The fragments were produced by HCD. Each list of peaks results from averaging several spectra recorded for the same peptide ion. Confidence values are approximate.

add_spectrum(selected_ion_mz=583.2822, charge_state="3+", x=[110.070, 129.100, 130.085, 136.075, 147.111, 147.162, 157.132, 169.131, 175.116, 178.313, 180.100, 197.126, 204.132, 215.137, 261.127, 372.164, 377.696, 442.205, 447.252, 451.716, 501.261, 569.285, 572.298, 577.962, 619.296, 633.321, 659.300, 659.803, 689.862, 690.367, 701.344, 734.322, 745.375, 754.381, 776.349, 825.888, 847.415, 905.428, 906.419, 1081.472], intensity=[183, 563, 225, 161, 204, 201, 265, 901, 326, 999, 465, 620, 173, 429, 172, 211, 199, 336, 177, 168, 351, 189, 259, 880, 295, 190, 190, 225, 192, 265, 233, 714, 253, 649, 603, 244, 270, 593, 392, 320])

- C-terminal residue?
  Lysine (K).

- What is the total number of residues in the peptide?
  16 residues long.

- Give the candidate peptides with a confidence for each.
  1) PVYAHVSM[+15.9949]IN[+0.9840]GDDGKK (firm, 99%)

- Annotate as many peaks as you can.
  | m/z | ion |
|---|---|
| 169.13 | a2 |
| 734.32 | y7 |
| 754.38 | b7 |
| 197.13 | b2 |
| 776.35 | y14(2+) |
| 129.10 | y1-H2O |
| 442.21 | b8-H2O(2+) |
| 1081.47 | y10 |
| 619.30 | y6 |
| 847.42 | y8 |
| 825.89 | y15(2+) |
| 659.80 | y12(2+) 13C |
| 130.09 | y1-NH3 |
| 372.16 | internal YAH |
| 147.11 | y1 |
| 377.70 | b7(2+) |
| 659.30 | y12(2+) |
| 110.07 | immonium H |
| 447.25 | y4 |
| 261.13 | internal M[+15.9949]I |
| 136.08 | immonium Y |

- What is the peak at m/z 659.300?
  At m/z 659.300: y12(2+), corresponding to the last 12 residues (HVSMINGDDGKK), charge 2+.

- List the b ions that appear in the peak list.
  b2 and b7.